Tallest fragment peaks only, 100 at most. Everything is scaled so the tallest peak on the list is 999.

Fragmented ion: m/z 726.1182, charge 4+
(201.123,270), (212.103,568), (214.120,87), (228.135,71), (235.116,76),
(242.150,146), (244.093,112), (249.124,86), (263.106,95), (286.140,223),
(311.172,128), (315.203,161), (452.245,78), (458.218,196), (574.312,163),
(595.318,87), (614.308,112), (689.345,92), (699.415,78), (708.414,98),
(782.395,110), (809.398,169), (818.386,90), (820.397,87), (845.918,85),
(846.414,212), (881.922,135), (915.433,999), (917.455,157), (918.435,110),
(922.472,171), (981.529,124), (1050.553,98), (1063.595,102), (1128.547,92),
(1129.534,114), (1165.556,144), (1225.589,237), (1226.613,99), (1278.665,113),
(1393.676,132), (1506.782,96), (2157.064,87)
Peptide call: GIDIDQLPHVVNFDLPNVPEDYVHR [fairly high]
PTMs: none; Elemental formula: C131H197N35O40; Mass error: -0.7 ppm; Bonds covered: 8 of 24; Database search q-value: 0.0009; Protein: ATP-dependent RNA helicase RhlE (rhlE1, Q1LR84); Organism: Cupriavidus metallidurans; Precursor neutral mass: 2900.444 Da
Peak labels:
* 915.43 = y7
* 1225.59 = y10
* 286.14 = b3
* 458.22 = y7(2+)
* 574.31 = y4
* 311.17 = int. PNV
* 782.40 = b14(2+)
* 689.35 = y5
* 1128.55 = y9
* 818.39 = y6

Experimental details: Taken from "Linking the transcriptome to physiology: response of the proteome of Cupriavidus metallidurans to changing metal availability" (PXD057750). The analysed material came from Cupriavidus metallidurans CH34. The sample: medium: Tris-buffered mineral salt medium with sodium gluconate. The enzyme used for digestion was trypsin. Spectra were acquired by HCD fragmentation; the instrument was Orbitrap Exploris 480.